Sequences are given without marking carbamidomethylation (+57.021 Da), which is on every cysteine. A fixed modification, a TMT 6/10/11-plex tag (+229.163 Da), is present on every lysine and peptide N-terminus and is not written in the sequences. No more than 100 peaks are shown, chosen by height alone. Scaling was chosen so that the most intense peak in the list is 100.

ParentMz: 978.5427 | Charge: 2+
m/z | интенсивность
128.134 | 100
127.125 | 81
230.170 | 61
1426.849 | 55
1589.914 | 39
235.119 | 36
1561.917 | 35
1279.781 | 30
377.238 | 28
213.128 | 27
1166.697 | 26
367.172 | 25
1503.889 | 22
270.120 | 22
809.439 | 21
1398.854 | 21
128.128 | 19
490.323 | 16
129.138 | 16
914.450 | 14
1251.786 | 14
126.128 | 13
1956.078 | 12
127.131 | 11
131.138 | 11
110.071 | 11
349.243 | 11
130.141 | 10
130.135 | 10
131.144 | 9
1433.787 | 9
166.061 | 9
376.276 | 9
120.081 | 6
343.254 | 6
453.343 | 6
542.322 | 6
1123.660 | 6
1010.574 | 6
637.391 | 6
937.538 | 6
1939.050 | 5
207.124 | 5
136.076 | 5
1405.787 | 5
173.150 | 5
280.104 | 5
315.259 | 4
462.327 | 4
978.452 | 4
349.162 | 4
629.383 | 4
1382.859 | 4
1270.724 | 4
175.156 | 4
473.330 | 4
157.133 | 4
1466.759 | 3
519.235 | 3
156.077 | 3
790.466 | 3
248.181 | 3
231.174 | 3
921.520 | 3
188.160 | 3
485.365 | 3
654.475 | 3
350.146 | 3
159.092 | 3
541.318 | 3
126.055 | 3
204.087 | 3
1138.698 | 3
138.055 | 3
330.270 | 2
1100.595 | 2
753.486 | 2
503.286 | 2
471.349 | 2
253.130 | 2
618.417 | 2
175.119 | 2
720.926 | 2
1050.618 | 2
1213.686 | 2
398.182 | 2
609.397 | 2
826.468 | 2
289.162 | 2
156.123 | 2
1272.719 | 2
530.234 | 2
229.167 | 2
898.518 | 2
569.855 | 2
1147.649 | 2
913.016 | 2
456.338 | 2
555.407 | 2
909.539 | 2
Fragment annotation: H immonium 110.07, F immonium 120.08, reporter ion 126.13, reporter ion 127.13, reporter ion 127.13, reporter ion 128.13, reporter ion 128.13, reporter ion 129.14, reporter ion 130.14, reporter ion 130.14, reporter ion 131.14, reporter ion 131.14, Y immonium 136.08, int(PH-CO) 207.12, tag ion 230.17, tag ion isotope 231.17, int(PH) 235.12, y2 270.12, y3-H2O 349.16, a1 349.24, y3-NH3 350.15, y3 367.17, b1 377.24, int(YPH) 398.18, a2 462.33, int(KI) 471.35, b2 490.32, y4 530.23, a3 609.40, int(KIF) 618.42, b3 637.39, b5 809.44, a6 1138.70, y7 1147.65, b6 1166.70, a7 1251.79, b7 1279.78, a8 1398.85, b8 1426.85, y10 1466.76, a9 1561.92, b9 1589.91, p 1956.08
Plausible peptides:
1) FIFGDKIFYPHN (confident)
Modifications: only the fixed ones
Theoretical neutral mass: 1955.0711 Da
Error: -0.1 ppm
Matched intensity: 76%
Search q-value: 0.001
Precursor neutral mass: 1955.071 Da
Specificity: one end was not made by the enzyme
Order taken from the database: G4-D5, H11-N12

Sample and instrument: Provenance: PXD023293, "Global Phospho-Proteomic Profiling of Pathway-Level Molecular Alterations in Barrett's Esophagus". The sample under study is from Homo sapiens. Experimental condition: material: esophageal biopsy; multiplexed: Barrett's esophagus, paired adjacent normal and non-Barrett's control biopsies. Protein cleavage by trypsin. Acquisition instrument: Q Exactive HF-X. The peak lists were processed by MaxQuant, which moves fragments of known charge to their 1+ m/z.